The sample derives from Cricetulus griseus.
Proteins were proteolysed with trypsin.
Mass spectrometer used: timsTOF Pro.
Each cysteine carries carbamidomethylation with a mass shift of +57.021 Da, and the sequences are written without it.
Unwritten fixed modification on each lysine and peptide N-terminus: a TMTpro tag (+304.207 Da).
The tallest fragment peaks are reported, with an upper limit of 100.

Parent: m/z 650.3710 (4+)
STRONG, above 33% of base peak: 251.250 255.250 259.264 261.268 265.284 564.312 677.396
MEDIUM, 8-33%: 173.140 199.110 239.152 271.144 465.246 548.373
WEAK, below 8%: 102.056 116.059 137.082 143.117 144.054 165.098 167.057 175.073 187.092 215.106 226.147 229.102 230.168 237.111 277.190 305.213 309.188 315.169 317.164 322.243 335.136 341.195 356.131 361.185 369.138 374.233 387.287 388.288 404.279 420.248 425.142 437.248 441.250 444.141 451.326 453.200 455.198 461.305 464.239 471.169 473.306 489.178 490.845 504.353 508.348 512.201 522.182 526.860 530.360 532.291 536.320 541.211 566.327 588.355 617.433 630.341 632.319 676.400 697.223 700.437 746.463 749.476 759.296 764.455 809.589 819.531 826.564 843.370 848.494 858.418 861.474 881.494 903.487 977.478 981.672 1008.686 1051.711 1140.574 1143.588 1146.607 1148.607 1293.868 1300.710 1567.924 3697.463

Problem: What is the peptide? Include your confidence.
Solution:
- CVLPEEDSAELAKPK	high

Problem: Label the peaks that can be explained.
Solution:
* 102.056 = immonium E
* 305.213 = whole tag
* 437.248 = a1
* 451.326 = y1
* 465.246 = b1
* 490.845 = y3²⁺
* 530.360 = y2-H2O
* 536.320 = a2
* 548.373 = y2
* 564.312 = b2
* 677.396 = b3
* 848.494 = y10²⁺
* 903.487 = b5
* 1051.711 = y4

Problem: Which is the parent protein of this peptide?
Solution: Serine-threonine kinase receptor-associated protein (Strap, A0A8C2LHH8), residues 305 to 319; the same sequence is also encoded elsewhere (other genes: 1).